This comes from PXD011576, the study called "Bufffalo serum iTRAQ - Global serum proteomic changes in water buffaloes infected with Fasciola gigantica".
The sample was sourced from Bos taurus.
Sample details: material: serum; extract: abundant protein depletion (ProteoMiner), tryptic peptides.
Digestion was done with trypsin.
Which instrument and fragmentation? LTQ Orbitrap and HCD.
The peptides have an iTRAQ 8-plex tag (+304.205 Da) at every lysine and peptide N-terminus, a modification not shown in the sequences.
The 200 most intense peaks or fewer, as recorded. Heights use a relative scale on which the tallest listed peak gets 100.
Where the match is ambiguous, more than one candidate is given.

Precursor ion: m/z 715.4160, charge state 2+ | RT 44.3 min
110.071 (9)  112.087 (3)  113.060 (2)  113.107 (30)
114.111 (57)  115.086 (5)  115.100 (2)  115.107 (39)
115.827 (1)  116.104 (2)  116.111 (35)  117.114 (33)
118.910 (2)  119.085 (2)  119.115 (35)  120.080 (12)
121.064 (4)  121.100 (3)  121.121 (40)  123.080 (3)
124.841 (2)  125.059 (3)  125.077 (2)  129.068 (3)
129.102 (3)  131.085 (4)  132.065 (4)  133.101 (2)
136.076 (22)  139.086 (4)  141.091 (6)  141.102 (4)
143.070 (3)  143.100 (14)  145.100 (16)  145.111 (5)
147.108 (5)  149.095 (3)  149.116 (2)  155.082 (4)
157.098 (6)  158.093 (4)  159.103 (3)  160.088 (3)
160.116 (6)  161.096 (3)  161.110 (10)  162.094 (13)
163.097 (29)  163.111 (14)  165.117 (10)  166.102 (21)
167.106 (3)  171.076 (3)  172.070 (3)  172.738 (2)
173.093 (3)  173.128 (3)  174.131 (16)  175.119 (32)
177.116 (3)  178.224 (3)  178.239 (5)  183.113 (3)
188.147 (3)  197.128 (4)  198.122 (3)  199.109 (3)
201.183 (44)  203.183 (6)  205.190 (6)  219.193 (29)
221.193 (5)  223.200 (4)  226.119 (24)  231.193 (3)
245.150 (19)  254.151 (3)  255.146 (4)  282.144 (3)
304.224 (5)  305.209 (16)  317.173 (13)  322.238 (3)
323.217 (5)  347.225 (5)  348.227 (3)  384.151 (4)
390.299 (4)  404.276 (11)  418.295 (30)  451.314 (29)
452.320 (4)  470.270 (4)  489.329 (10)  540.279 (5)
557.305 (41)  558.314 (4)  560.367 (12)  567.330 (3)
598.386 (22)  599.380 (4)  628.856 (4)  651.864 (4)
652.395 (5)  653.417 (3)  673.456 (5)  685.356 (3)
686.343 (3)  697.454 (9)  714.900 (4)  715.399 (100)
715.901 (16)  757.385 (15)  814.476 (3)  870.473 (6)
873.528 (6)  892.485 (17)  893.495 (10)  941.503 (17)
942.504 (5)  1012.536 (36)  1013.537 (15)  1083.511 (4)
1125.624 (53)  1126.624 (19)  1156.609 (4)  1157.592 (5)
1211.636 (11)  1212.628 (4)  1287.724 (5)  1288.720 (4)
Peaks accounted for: y1 +R 175.12; y5 557.31; y6 +E 686.34; y7 +A 757.39; y8 +I 870.47; y9 +A 941.50; y10 +A 1012.54; b1 +L 418.30; b2 +A 489.33; b3 +A 560.37; b4 +I 673.46; b6 +AE 873.53; y1-NH3 158.09; y5-NH3 540.28; a1 390.30; internal PGV 254.15; immonium R-NH3 112.09; cleaved tag 305.21; reporter ion 113.11; reporter ion 114.11; reporter ion 115.11; reporter ion 116.10; reporter ion 116.11; reporter ion 117.11; reporter ion 119.12; reporter ion 121.12; y9 isotope 942.50; y10 isotope 1013.54
Best match: LAAIAEPGVER
Reliability: 0.99
Mods: only the fixed ones
Chemical formula: C56[13C]7H108N17[15N]O19
Calculated monoisotopic mass: 1428.8243 Da
Error: -4.8 ppm
Intensity explained: 38%
Residues the ladder does not order: P7-E10